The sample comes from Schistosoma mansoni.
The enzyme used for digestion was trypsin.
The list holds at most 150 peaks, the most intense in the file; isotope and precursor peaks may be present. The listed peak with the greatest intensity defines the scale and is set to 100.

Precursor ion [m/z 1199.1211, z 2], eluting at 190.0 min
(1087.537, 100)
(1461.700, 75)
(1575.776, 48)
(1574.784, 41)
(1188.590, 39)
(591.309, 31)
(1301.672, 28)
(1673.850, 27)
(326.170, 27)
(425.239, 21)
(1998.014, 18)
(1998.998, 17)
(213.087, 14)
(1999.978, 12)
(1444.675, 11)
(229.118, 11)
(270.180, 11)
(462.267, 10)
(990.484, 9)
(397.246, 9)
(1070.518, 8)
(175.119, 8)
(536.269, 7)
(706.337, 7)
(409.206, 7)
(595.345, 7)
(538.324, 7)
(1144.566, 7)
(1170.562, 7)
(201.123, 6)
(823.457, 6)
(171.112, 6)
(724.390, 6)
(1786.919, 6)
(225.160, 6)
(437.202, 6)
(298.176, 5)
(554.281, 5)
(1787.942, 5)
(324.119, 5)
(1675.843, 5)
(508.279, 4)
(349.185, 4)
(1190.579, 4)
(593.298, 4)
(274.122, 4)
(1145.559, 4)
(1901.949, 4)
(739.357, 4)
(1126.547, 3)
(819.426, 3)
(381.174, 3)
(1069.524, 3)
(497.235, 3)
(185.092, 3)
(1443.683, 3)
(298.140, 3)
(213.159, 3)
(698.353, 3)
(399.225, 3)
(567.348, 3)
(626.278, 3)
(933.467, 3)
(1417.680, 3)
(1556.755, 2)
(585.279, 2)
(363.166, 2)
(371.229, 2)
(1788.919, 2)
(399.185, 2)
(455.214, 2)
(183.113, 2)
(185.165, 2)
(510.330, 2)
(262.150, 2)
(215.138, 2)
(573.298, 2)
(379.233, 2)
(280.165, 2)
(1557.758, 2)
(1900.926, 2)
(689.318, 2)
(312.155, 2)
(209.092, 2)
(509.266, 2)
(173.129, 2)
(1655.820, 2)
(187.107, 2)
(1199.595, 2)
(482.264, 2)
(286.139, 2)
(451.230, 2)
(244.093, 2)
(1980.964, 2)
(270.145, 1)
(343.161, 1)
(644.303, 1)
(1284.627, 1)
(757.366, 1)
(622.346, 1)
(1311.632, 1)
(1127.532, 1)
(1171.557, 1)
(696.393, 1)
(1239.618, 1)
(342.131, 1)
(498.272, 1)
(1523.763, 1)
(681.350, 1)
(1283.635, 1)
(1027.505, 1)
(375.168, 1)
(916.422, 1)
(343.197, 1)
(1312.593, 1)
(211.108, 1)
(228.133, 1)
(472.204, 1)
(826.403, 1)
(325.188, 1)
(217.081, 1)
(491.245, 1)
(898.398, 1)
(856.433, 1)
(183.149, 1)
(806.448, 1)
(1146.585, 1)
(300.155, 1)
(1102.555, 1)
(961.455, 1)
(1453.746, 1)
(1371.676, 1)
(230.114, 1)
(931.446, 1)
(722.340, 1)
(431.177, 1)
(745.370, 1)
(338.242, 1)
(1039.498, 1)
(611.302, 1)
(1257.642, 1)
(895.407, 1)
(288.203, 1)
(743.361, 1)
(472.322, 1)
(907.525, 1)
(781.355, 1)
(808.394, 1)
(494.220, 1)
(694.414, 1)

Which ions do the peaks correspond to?
b2+ at 171.11 | int. LS-CO at 173.13 | y1+ at 175.12 | int. LS-H2O at 183.11 | int. PD-CO at 185.09 | int. LV-CO at 185.17 | int. LS at 201.12 | int. VE-H2O at 211.11 | int. PD at 213.09 | int. LV at 213.16 | int. LT at 215.14 | int. NL at 228.13 | int. VE at 229.12 | y2+ at 262.15 | b3+ at 270.18 | int. IC[Carbamidomethyl] at 274.12 | int. EPD-H2O at 324.12 | int. VEP at 326.17 | int. EPD at 342.13 | int. NLD at 343.16 | y3+ at 349.19 | a4+ at 371.23 | int. C[Carbamidomethyl]LT at 375.17 | b4+ at 399.23 | int. PDLV at 425.24 | int. EPDL at 455.21 | y4+ at 462.27 | int. NLDE at 472.20 | int. PGNLD at 497.24 | int. PDLVI at 538.32 | y5-H2O+ at 573.30 | y5+ at 591.31 | b6-H2O+ at 593.30 | b6+ at 611.30 | int. PGNLDE at 626.28 | y6-NH3+ at 689.32 | a7+ at 696.39 | int. PDLVIC[Carbamidomethyl] at 698.35 | y6+ at 706.34 | y13-H2O++ at 722.34 | b7+ at 724.39 | y7+ at 819.43 | b8+ at 823.46 | y8+ at 933.47 | y9+ at 990.48 | y10-H2O+ at 1069.52 | y10-NH3+ at 1070.52 | y10+ at 1087.54 | y11-H2O+ at 1170.56 | y11-H2O+ 13C at 1171.56 | y11+ at 1188.59 | y12-NH3+ at 1284.63 | y12+ at 1301.67 | y13-H2O+ at 1443.68 | y13-NH3+ at 1444.68 | y13+ at 1461.70 | y14-H2O+ at 1556.76 | y14-H2O+ 13C at 1557.76 | y14+ at 1574.78 | y14+ 13C at 1575.78 | y15+ at 1673.85 | y16+ at 1786.92 | b17-H2O+ at 1788.92 | y17+ at 1901.95

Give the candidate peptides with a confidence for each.
GLVEPDLVIC[Carbamidomethyl]LTPGNLDELSSR [firm]